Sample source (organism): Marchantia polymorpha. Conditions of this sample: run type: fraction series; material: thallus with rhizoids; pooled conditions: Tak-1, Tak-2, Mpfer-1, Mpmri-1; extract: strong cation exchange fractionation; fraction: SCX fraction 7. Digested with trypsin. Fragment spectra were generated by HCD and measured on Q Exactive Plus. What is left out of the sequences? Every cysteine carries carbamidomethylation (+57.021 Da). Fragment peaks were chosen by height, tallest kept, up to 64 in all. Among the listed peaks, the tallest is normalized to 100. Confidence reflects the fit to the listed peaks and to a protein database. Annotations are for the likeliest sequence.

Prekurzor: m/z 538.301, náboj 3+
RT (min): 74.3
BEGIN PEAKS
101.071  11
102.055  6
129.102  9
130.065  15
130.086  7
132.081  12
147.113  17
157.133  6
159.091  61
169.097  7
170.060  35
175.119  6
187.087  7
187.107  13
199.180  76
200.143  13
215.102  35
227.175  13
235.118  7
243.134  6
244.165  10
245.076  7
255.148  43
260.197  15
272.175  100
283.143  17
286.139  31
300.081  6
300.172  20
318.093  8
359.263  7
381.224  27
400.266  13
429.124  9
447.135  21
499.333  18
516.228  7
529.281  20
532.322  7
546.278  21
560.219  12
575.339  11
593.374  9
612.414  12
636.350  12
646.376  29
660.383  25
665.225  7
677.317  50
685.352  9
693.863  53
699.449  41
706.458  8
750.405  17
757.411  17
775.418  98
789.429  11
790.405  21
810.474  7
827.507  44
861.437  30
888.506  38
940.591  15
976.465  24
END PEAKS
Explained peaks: y1 (147.113); y2 (244.165); y3 (400.266); y4 (499.333); y5 (612.414); y6 (699.449); y7 (827.507); y8 (940.591); y11++ (636.350); y12++ (693.863); y13++ (750.405); b2 (227.175); y1-H2O (129.102); y1-NH3 (130.086); y7-NH3 (810.474); y12-NH3++ (685.352); a2 (199.180); internal N(+0.98)SD-H2O (300.081); internal N(+0.98)SD (318.093); internal N(+0.98)SDE (447.135); Imm-Q (101.071); Imm-E (102.055)
Proposed peptides:
1. IIN(+0.98)SDEIQSIVRPK, probability 0.99
Precursor neutral mass: 1611.881 Da